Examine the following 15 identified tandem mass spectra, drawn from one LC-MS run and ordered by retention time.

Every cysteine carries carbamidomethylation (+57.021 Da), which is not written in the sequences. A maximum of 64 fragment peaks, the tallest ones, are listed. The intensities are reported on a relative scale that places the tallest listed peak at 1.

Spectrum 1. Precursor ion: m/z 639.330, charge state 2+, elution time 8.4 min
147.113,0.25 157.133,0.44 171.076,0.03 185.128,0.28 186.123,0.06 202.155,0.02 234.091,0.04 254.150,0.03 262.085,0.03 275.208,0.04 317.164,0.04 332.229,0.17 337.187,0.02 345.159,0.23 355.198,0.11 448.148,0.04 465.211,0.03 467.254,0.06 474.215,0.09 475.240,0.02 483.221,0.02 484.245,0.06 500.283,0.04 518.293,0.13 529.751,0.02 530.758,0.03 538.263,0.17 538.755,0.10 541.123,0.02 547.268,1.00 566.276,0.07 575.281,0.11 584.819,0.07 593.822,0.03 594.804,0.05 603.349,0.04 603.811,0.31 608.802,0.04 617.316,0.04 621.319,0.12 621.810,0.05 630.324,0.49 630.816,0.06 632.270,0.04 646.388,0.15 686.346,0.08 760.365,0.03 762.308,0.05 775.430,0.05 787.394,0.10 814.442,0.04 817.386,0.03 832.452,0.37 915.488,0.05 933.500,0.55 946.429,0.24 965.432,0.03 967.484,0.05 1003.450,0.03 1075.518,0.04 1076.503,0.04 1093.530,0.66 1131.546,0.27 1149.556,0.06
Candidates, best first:
1. ALCTGEKGEGKK | 99%
Source protein: peptidylprolyl isomerase (TGME49_283850, S8F548) | Taxon: Toxoplasma gondii | Observed mass: 1276.645 Da
Fragment assignments: y1 at 147.113; a2 at 157.133; b2 at 185.128; int KG at 186.123; int CT-CO at 234.091; int CT at 262.085; y2 at 275.208; a3 at 317.164; y3 at 332.229; b3 at 345.159; int CTGE at 448.148; y9++ at 467.254; y5-H2O at 500.283; y5 at 518.293; y10-H2O++ at 538.263; y10-NH3++ at 538.755; y10++ at 547.268; b11++ at 566.276; y11-H2O++ at 594.804; y11++ at 603.811; precursor-H2O++ at 630.324; precursor-NH3++ at 630.816; b6 at 632.270; y6 at 646.388; b7 at 760.365; y7 at 775.430; y8-H2O at 814.442; b8 at 817.386; y8 at 832.452; y9-H2O at 915.488; y9 at 933.500; b9 at 946.429; b10 at 1003.450; y10-H2O at 1075.518; y10-NH3 at 1076.503; y10 at 1093.530; b11 at 1131.546

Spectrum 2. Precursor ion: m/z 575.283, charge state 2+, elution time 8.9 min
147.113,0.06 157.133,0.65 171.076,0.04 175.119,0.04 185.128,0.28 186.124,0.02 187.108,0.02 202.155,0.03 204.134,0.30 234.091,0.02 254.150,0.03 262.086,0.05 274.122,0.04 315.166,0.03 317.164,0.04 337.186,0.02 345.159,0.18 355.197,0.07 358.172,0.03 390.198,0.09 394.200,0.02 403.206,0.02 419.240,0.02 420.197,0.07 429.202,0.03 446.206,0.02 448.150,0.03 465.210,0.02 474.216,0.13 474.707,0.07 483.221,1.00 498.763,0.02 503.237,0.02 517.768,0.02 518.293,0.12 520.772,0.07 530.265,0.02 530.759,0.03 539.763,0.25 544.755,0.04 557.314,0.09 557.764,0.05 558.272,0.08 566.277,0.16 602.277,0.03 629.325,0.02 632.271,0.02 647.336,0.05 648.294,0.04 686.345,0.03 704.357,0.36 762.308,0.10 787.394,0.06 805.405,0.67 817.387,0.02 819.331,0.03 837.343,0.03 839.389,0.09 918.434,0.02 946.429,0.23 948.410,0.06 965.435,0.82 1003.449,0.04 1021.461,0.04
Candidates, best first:
1. ALCTGEKGEGK | 99%
Source protein: peptidylprolyl isomerase (TGME49_283850, S8F548) | Taxon: Toxoplasma gondii | Observed mass: 1148.551 Da
Fragment assignments: y1 at 147.113; a2 at 157.133; b2 at 185.128; y2-H2O at 186.124; y2-NH3 at 187.108; y2 at 204.134; int CT-CO at 234.091; int CT at 262.086; int LC at 274.122; y3-H2O at 315.166; a3 at 317.164; b3 at 345.159; y4 at 390.198; y8-H2O++ at 394.200; y8++ at 403.206; b4 at 446.206; int CTGE at 448.150; b9-NH3++ at 465.210; y9-H2O++ at 474.216; y9-NH3++ at 474.707; y9++ at 483.221; y5 at 518.293; y10-H2O++ at 530.759; y10++ at 539.763; precursor-H2O++ at 566.277; y6-H2O at 629.325; b6 at 632.271; y6 at 647.336; y7-H2O at 686.345; y7 at 704.357; y8-H2O at 787.394; y8 at 805.405; b8 at 817.387; a9 at 918.434; b9 at 946.429; y9-NH3 at 948.410; y9 at 965.435; b10 at 1003.449

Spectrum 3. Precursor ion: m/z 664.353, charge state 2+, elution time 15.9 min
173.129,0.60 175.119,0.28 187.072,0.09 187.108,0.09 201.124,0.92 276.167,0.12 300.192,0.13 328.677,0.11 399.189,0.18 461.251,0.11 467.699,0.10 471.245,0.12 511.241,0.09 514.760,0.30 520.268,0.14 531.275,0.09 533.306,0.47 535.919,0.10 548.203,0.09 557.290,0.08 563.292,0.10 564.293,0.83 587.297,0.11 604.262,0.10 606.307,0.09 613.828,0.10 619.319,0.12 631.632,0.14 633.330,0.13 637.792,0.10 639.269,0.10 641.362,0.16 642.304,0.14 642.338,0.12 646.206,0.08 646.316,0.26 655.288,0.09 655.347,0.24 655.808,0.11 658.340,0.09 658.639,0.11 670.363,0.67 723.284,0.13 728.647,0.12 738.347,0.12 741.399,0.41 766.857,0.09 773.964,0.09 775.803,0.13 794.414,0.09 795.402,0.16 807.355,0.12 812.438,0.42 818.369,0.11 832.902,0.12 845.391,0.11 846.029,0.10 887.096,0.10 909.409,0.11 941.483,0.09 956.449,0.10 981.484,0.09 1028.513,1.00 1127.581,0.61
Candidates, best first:
1. TVVSEAAHGTVTR | 99%
Source protein: isocitrate dehydrogenase (NADP(+)) (TGME49_313140, S8EUA8) | Taxon: Toxoplasma gondii | Observed mass: 1326.691 Da
Fragment assignments: a2 at 173.129; y1 at 175.119; int VS at 187.108; b2 at 201.124; y2 at 276.167; b3 at 300.192; y9++ at 471.245; y10++ at 514.760; y5 at 533.306; y11++ at 564.293; y12++ at 613.828; precursor-H2O++ at 655.347; b7 at 658.340; y6 at 670.363; y7 at 741.399; b8 at 795.402; y8 at 812.438; y9 at 941.483; y10 at 1028.513; y11 at 1127.581

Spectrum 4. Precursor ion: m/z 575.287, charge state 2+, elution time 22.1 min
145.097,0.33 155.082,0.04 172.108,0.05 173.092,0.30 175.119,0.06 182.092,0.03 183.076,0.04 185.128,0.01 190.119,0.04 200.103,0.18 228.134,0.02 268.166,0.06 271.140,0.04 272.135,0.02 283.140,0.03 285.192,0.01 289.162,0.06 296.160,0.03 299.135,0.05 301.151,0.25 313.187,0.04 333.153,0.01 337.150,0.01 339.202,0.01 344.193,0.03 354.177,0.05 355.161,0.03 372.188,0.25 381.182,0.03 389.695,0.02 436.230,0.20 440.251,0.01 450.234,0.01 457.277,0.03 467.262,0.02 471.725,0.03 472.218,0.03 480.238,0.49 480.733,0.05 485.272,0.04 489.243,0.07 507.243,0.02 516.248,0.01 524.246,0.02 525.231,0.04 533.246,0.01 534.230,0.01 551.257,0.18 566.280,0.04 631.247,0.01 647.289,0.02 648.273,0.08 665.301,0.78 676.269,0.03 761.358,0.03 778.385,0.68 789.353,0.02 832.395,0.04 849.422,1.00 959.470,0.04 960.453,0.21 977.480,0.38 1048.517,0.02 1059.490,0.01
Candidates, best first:
1. TAQAINDFNR | 99%
Source protein: Acetyl-CoA carboxylase ACC1 (ACC1, S8FE00) | Taxon: Toxoplasma gondii | Observed mass: 1148.559 Da
Fragment assignments: a2 at 145.097; b2-H2O at 155.082; int AQ-CO at 172.108; b2 at 173.092; y1 at 175.119; int AI at 185.128; int AQ at 200.103; int IN at 228.134; int AQA at 271.140; y2-NH3 at 272.135; b3-H2O at 283.140; y2 at 289.162; b3 at 301.151; int QAI at 313.187; y5++ at 333.153; a4 at 344.193; b4-H2O at 354.177; b4-NH3 at 355.161; b4 at 372.188; y6-NH3++ at 381.182; y6++ at 389.695; y3 at 436.230; a5 at 457.277; b5-H2O at 467.262; y8-H2O++ at 480.238; y8-NH3++ at 480.733; b5 at 485.272; y8++ at 489.243; y9-NH3++ at 516.248; y4-H2O at 533.246; y4-NH3 at 534.230; y4 at 551.257; precursor-H2O++ at 566.280; y5-H2O at 647.289; y5-NH3 at 648.273; y5 at 665.301; y6-NH3 at 761.358; y6 at 778.385; y7-NH3 at 832.395; y7 at 849.422; y8-H2O at 959.470; y8-NH3 at 960.453; y8 at 977.480; y9 at 1048.517

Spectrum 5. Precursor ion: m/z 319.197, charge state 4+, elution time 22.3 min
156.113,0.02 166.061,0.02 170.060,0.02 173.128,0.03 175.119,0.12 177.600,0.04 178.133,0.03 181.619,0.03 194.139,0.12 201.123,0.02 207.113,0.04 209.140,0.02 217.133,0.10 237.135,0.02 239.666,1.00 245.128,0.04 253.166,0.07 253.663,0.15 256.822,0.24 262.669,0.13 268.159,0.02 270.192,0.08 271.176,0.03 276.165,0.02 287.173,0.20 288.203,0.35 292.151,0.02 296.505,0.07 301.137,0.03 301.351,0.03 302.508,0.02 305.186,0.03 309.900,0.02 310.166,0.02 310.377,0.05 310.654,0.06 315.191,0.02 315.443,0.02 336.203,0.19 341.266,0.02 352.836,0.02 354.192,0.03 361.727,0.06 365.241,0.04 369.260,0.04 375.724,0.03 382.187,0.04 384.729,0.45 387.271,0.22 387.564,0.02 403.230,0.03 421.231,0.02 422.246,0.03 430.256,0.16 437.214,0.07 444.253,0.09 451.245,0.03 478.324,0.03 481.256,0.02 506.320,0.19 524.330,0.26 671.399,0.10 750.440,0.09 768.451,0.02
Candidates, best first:
1. IRVHPFHVLR | 99%
Source protein: Ribosomal protein RPL10 (RPL10, A0A125YSQ4) | Taxon: Toxoplasma gondii | Observed mass: 1272.759 Da
Fragment assignments: y1 at 175.119; y3++ at 194.139; int VH-CO at 209.140; int PF-CO at 217.133; int VH at 237.135; int PF at 245.128; b2-NH3 at 253.166; b4++ at 253.663; y6+++ at 256.822; y4++ at 262.669; b2 at 270.192; y2-NH3 at 271.176; y2 at 288.203; b7+++ at 296.505; y7+++ at 302.508; y5++ at 336.203; a3 at 341.266; b3 at 369.260; b6++ at 375.724; int HPF at 382.187; y6++ at 384.729; y3 at 387.271; y9+++ at 387.564; b7++ at 444.253; a4 at 478.324; int VHPF at 481.256; b4 at 506.320; y4 at 524.330; y5 at 671.399; b6 at 750.440; y6 at 768.451

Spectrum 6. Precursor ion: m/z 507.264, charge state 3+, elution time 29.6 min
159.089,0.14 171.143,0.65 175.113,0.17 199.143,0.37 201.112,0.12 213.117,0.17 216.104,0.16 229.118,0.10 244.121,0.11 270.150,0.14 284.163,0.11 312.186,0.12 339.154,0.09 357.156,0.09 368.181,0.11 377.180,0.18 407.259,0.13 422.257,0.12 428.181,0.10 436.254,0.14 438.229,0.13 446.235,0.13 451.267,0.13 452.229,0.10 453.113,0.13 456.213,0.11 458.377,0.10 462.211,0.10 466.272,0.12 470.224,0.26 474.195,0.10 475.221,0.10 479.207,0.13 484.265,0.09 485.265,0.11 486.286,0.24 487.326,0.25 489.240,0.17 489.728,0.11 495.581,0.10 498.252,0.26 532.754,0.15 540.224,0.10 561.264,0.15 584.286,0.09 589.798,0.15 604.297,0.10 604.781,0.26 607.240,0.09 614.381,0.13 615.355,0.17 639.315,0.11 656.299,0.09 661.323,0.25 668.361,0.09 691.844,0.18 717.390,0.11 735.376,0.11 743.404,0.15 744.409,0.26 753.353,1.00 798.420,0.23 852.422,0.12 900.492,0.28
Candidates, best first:
1. VVLSGPDVPGEGEHK | 99%
Source protein: XRN 5'-3' exonuclease N-terminus protein (TGME49_242830, A0A125YXQ5) | Taxon: Toxoplasma gondii | Observed mass: 1518.770 Da
Fragment assignments: b2 at 199.143; y7++ at 377.180; y4-H2O at 452.229; y9-H2O++ at 475.221; y10++ at 532.754; y11++ at 561.264; y12++ at 604.781; y6 at 656.299; y13++ at 661.323; b7 at 668.361; y7 at 753.353; y8 at 852.422

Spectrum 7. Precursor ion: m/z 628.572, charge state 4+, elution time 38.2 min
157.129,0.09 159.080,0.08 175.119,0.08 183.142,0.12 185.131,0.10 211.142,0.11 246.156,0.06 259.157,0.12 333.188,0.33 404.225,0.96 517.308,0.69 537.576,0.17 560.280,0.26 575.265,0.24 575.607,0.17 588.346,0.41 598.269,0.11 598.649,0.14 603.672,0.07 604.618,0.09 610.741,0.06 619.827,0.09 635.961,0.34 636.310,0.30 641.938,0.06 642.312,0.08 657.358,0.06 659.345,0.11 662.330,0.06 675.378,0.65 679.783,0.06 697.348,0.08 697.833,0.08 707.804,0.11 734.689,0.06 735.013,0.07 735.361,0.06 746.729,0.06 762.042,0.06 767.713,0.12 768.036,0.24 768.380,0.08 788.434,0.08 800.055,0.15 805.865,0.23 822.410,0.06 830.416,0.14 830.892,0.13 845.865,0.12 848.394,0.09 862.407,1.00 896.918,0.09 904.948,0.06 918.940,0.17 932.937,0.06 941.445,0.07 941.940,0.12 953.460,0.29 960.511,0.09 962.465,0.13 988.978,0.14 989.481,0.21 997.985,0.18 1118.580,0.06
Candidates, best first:
1. LPVSARPSM(+15.99)TEHASAGDISALASAR | 98%
Source protein: non-specific serine/threonine protein kinase (TGME49_253440, S8FAN7) | Taxon: Toxoplasma gondii | Observed mass: 2510.259 Da
Fragment assignments: y1 at 175.119; b2 at 211.142; y2 at 246.156; y5++ at 259.157; y3 at 333.188; y4 at 404.225; y5 at 517.308; y6 at 588.346; y7 at 675.378; b13++ at 697.348; y22+++ at 734.689; y23+++ at 767.713; b17++ at 862.407; b18++ at 918.940; b19-H2O++ at 953.460; y10 at 960.511; b19++ at 962.465; b20-H2O++ at 988.978; b20-H2O++ isotope at 989.481; b20++ at 997.985; y12 at 1118.580

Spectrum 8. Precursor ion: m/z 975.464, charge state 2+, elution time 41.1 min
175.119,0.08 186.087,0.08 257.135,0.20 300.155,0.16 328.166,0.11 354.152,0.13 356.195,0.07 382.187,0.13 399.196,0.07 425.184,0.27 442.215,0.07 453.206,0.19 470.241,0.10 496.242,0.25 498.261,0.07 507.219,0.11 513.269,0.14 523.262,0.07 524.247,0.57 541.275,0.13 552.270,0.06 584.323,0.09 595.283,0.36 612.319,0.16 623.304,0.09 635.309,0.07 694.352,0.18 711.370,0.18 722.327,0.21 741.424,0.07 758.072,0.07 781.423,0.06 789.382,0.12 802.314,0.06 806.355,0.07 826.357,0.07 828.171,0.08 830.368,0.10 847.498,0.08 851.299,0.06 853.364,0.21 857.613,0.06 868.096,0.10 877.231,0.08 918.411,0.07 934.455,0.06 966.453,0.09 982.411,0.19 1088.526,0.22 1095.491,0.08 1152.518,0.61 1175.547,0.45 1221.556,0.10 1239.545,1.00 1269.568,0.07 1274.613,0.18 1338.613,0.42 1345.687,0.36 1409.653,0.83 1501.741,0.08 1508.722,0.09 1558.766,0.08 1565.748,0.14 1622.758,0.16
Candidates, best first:
1. AANAGGVAVSGLEMSQNAM(+15.99)R | 95%
Source protein: glutamate dehydrogenase (NADP(+)) (TGME49_293180, A0A125YZM4) | Taxon: Toxoplasma gondii | Observed mass: 1948.913 Da
Fragment assignments: y1 at 175.119; int AN at 186.087; int GLE at 300.155; b4 at 328.166; b6-NH3 at 425.184; b7-H2O at 523.262; b7-NH3 at 524.247; b7 at 541.275; b8-NH3 at 595.283; b8 at 612.319; b9-NH3 at 694.352; b9 at 711.370; y6 at 722.327; y7 at 853.364; y8-CH4SO at 918.411; precursor-H2O++ at 966.453; y8 at 982.411; y9 at 1095.491; y10 at 1152.518; y11-CH4SO at 1175.547; y11 at 1239.545; y12-CH4SO at 1274.613; y12 at 1338.613; y13 at 1409.653; y15-CH4SO at 1501.741; y14 at 1508.722; y16-CH4SO at 1558.766; y15 at 1565.748; y16 at 1622.758

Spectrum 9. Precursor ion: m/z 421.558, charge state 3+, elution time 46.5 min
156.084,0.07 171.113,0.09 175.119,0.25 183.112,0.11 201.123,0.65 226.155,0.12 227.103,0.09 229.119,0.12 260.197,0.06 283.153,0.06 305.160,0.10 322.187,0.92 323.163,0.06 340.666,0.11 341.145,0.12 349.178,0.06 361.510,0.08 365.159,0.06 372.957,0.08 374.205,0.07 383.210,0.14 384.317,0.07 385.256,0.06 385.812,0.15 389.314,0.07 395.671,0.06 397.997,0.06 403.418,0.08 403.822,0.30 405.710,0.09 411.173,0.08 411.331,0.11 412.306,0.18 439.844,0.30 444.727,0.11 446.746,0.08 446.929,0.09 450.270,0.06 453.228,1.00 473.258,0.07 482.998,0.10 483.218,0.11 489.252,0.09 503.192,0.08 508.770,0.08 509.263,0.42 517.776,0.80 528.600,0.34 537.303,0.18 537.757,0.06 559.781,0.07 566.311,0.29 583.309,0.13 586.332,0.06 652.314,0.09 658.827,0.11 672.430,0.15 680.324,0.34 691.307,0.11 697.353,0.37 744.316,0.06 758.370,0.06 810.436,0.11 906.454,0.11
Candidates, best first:
1. DIKPENLMFR | 99%
Source protein: Protein kinase (TGME49_239420, S8GQI4) | Taxon: Toxoplasma gondii | Observed mass: 1261.652 Da
Fragment assignments: y1 at 175.119; a2 at 201.123; int KP at 226.155; int PE at 227.103; b2 at 229.119; b5-H2O++ at 283.153; y2-NH3 at 305.160; y2 at 322.187; b6-NH3++ at 340.666; int PEN at 341.145; b6++ at 349.178; y7-H2O++ at 444.727; y3 at 453.228; y8-H2O++ at 508.770; y8-NH3++ at 509.263; y8++ at 517.776; y4 at 566.311; b5 at 583.309; b6-NH3 at 680.324; b6 at 697.353; b7 at 810.436; y7 at 906.454

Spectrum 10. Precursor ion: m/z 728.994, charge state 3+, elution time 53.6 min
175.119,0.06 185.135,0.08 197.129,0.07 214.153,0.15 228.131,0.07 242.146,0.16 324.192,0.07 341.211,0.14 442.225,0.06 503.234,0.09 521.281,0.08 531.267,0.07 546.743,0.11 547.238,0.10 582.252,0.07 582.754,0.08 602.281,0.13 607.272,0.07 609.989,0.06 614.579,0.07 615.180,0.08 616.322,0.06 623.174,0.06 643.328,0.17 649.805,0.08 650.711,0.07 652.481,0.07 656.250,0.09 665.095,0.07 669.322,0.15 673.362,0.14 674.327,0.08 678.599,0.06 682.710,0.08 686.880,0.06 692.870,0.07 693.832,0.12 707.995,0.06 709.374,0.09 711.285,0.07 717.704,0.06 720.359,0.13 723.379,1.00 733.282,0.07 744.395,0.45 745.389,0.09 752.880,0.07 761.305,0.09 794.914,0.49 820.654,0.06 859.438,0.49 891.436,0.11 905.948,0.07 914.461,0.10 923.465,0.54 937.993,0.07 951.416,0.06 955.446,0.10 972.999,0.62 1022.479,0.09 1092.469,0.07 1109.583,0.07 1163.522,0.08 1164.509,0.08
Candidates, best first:
1. ADRDESSPYAAMM(+15.99)AAADVAAR | 85%
2. ADRDESSPYAAM(+15.99)MAAADVAAR | 5%
The doubt is over which residue is modified.
Source protein: Ribosomal protein RPS14 (RPS14, A0A125YXW1) | Taxon: Toxoplasma gondii | Observed mass: 2183.960 Da
Fragment assignments (first sequence): y1 at 175.119; y10-NH3++ at 503.234; b11++ at 582.252; b11++ isotope at 582.754; y7 at 673.362; y8 at 744.395; b7 at 761.305; y9 at 891.436; y10 at 1022.479; b10 at 1092.469

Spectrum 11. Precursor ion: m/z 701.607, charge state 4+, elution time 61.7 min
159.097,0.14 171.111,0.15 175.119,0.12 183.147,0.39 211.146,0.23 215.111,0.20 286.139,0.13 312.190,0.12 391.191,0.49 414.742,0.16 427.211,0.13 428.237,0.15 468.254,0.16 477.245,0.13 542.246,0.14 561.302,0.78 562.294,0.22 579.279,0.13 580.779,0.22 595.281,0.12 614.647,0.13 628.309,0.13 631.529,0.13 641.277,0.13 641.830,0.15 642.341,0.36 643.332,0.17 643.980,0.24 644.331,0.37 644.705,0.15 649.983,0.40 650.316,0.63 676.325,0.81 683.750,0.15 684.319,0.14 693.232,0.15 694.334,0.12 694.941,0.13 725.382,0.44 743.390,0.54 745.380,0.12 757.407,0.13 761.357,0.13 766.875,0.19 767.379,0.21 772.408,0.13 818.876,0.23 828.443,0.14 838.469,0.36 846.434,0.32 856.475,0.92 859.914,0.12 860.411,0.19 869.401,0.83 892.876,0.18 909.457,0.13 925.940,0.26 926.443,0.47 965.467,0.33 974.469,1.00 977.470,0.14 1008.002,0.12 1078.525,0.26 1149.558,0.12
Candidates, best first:
1. VDKGLETLPLTDDEKATMGLDGLSER | 99%
Source protein: Fructose-bisphosphate aldolase 1 (ald-1, Q8I8I2) | Taxon: Toxoplasma gondii | Observed mass: 2802.399 Da
Fragment assignments: int GL at 171.111; y1 at 175.119; int LP-CO at 183.147; int LP at 211.146; int GLD at 286.139; int TLP at 312.190; y3 at 391.191; int PLTDD at 542.246; y5 at 561.302; b6 at 642.341; y18+++ at 649.983; y18+++ isotope at 650.316; y6 at 676.325; b7-H2O at 725.382; b7 at 743.390; y14++ at 761.357; b22+++ at 767.379; y15++ at 818.876; b8-H2O at 838.469; y8 at 846.434; b8 at 856.475; y16++ at 869.401; y17++ at 925.940; y17++ isotope at 926.443; y18-H2O++ at 965.467; y18++ at 974.469; y9 at 977.470; b19++ at 1008.002; y10 at 1078.525; y11 at 1149.558

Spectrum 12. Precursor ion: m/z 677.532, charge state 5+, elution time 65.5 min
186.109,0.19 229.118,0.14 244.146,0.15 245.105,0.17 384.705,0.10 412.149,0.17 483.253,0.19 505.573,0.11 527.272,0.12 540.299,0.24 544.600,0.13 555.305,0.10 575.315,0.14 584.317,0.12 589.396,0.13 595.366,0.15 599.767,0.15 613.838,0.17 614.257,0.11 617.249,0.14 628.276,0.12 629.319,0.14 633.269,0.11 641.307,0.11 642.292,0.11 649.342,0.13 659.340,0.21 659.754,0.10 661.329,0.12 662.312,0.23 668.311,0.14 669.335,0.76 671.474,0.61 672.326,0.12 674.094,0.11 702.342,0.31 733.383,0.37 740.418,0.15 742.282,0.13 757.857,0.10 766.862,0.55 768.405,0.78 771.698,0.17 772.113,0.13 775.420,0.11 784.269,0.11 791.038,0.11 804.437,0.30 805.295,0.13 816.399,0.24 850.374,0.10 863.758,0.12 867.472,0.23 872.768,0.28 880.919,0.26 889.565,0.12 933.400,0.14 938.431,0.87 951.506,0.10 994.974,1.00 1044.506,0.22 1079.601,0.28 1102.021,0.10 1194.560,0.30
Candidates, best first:
1. HVVFGEVVEGQDVLDEVEDVETDKSNDRPK | 90%
Source protein: peptidylprolyl isomerase (TGME49_283850, S8F548) | Taxon: Toxoplasma gondii | Observed mass: 3382.624 Da
Fragment assignments: int EV at 229.118; b7++ at 384.705; b10++ at 527.272; y14+++ at 544.600; b6 at 669.335; y12++ at 702.342; y13-H2O++ at 757.857; y13++ at 766.862; b7 at 768.405; y14++ at 816.399; b8 at 867.472; y15++ at 880.919; y16++ at 938.431; y17++ at 994.974; y18++ at 1044.506; y19++ at 1102.021; y21++ at 1194.560

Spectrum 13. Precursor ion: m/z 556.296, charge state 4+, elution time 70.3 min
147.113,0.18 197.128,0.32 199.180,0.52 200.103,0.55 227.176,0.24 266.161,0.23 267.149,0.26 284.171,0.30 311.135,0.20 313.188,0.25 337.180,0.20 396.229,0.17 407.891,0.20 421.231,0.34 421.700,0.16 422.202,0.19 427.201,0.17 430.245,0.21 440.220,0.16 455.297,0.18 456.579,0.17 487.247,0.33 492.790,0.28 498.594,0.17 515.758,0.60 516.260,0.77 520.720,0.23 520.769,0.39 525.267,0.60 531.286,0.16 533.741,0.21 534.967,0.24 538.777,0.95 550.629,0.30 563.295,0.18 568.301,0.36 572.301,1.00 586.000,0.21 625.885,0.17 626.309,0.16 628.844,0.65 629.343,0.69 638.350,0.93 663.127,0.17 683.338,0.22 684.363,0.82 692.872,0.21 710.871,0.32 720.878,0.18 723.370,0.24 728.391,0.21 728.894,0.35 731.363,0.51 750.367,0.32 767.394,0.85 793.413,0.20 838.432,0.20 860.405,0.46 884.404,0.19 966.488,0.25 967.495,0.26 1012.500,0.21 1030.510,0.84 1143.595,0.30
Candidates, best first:
1. VPVDNLEAQIIGLEYFHHK | 98%
Source protein: ribose-phosphate diphosphokinase (TGME49_220100, S8F5K6) | Taxon: Toxoplasma gondii | Observed mass: 2221.155 Da
Fragment assignments: y1 at 147.113; b2 at 197.128; int II-CO at 199.180; int AQ at 200.103; int II at 227.176; y2-H2O at 266.161; y2 at 284.171; int AQI at 313.188; y3 at 421.231; y6-H2O++ at 421.700; y7++ at 487.247; y8++ at 515.758; y8++ isotope at 516.260; b5 at 525.267; y9-H2O++ at 563.295; y4 at 568.301; y9++ at 572.301; y10++ at 628.844; y10++ isotope at 629.343; b6 at 638.350; y11-NH3++ at 684.363; y11++ at 692.872; y12++ at 728.391; y12++ isotope at 728.894; y5 at 731.363; b7-NH3 at 750.367; b7 at 767.394; b8 at 838.432; y6 at 860.405; b9 at 966.488; b9 isotope at 967.495; y8-H2O at 1012.500; y8 at 1030.510; y9 at 1143.595

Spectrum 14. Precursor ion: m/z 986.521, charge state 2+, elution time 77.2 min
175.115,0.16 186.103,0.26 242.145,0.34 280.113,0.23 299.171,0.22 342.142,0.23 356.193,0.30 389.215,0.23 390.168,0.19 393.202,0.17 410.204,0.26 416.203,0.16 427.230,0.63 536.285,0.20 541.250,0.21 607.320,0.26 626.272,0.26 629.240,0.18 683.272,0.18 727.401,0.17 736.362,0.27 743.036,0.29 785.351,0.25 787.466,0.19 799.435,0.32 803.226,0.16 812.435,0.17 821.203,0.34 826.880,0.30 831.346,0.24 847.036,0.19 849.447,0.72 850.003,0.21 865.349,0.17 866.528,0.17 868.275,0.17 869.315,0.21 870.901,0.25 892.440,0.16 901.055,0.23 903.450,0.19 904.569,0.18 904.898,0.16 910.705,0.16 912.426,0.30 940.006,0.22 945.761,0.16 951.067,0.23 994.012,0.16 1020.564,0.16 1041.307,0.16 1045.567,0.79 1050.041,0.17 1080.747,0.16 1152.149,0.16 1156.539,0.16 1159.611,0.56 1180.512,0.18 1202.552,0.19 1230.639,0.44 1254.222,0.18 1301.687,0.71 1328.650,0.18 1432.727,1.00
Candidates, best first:
1. IQNAIMAANPVLEAFGNAK | 99%
Source protein: Myosin-A (O00934) | Taxon: Toxoplasma gondii | Observed mass: 1971.027 Da
Fragment assignments: int NAI at 299.171; b3 at 356.193; y4 at 389.215; b4-NH3 at 410.204; b4 at 427.230; y5 at 536.285; y6 at 607.320; y7 at 736.362; y8 at 849.447; y10 at 1045.567; y11 at 1159.611; y12 at 1230.639; y13 at 1301.687; y14 at 1432.727

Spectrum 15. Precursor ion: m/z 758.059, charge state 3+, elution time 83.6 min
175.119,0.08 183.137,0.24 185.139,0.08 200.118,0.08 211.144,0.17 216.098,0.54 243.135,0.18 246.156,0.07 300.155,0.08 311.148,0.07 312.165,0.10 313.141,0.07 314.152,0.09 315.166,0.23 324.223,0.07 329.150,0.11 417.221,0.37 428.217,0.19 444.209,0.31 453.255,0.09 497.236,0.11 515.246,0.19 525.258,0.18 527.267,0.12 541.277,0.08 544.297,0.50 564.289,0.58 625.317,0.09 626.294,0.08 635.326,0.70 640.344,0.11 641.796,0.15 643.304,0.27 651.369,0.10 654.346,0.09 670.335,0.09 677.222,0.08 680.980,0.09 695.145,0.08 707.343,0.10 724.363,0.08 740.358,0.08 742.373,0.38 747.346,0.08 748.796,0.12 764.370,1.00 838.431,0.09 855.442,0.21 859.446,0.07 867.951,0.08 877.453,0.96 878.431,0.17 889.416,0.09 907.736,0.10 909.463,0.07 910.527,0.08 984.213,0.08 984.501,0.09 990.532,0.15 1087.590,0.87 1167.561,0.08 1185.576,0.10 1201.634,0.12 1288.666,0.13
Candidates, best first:
1. SQVEAQVLESNPLLEAFGNAR | 99%
Source protein: Myosin F (TGME49_278870, A0A125YRU2) | Taxon: Toxoplasma gondii | Observed mass: 2271.155 Da
Fragment assignments: y1 at 175.119; int PL at 211.144; b2 at 216.098; int LE at 243.135; y2 at 246.156; int VEA at 300.155; b3 at 315.166; y4 at 417.221; int QVEA at 428.217; b4 at 444.209; b5-H2O at 497.236; b5 at 515.246; y10++ at 544.297; y5 at 564.289; y6 at 635.326; b6 at 643.304; b7-H2O at 724.363; b7 at 742.373; y7-NH3 at 747.346; y7 at 764.370; b8-NH3 at 838.431; y8-H2O at 859.446; y8 at 877.453; b9 at 984.501; y9 at 990.532; y10 at 1087.590; b11-H2O at 1167.561; b11 at 1185.576; y11 at 1201.634; y12 at 1288.666

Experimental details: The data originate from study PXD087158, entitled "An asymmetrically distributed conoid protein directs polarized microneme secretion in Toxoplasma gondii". The sample comes from Toxoplasma gondii ME49. Sample conditions: extract: streptavidin enrichment of biotinylated proteins, in-gel tryptic digest. Proteins were cut into peptides with trypsin.